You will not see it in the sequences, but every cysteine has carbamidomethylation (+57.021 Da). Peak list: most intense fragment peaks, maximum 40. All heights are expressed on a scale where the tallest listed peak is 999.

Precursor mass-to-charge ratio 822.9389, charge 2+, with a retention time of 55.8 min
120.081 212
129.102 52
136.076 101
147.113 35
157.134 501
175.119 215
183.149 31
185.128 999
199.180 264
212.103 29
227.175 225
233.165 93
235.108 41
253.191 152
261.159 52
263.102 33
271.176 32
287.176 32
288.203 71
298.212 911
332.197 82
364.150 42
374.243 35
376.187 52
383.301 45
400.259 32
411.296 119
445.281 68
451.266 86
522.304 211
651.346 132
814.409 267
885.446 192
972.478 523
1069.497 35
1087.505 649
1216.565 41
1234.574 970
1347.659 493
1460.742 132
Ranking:
1) AIILFDSAYEAYIR 99%
Elemental formula: C78H117N17O22 | Matched intensity: 94% | Bonds covered: 12 of 13 | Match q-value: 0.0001 | Protein's organism: Acetivibrio thermocellus | Stretches of unproven order: A1-I2
Interpreted peaks:
120.081 212 immonium F
129.102 52 n/a
136.076 101 immonium Y
147.113 35 n/a
157.134 501 a2
175.119 215 y1
183.149 31 n/a
185.128 999 b2
199.180 264 internal-II-CO
212.103 29 n/a
227.175 225 internal-II
233.165 93 internal-LF-CO
235.108 41 internal-AY
253.191 152 n/a
261.159 52 internal-LF
263.102 33 internal-FD
271.176 32 y2-NH3
287.176 32 n/a
288.203 71 y2
298.212 911 b3
332.197 82 n/a
364.150 42 internal-AYE
374.243 35 internal-ILF
376.187 52 internal-LFD
383.301 45 a4
400.259 32 n/a
411.296 119 b4
445.281 68 n/a
451.266 86 y3
522.304 211 y4
651.346 132 y5
814.409 267 y6
885.446 192 y7
972.478 523 y8
1069.497 35 y9-H2O
1087.505 649 y9
1216.565 41 y10-H2O
1234.574 970 y10
1347.659 493 y11
1460.742 132 y12

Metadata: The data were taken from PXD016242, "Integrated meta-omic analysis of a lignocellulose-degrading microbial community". The proteins underwent trypsin digestion. Instrument: Q Exactive; fragmentation: HCD.